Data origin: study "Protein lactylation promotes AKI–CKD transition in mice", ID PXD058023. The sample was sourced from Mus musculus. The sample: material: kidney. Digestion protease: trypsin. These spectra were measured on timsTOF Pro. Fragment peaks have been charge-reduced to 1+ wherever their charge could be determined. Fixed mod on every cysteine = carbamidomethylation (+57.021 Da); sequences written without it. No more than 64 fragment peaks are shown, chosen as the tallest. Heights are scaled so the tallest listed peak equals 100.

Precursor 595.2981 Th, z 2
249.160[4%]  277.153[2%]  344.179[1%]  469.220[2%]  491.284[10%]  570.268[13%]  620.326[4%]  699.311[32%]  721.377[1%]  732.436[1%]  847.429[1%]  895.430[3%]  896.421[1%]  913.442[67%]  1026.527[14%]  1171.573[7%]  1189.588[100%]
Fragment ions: 469.22: y3 +YMR; 570.27: y4 +T; 699.31: y5 +E; 913.44: y6 +K(hib); 1026.53: y7 +I; 277.15: b2 +YI; 491.28: b3 +K(hib); 620.33: b4 +E; 721.38: b5 +T; 895.43: y6-H2O; 896.42: y6-NH3; 249.16: a2; 1189.59: p; 344.18: int(K(hib)E)
Match: YIK(hib)ETYMR
Conf.: probable
Modifications: hydroxyisobutyrylation on K3 | Error: -2.7 ppm | Matched intensity: 96%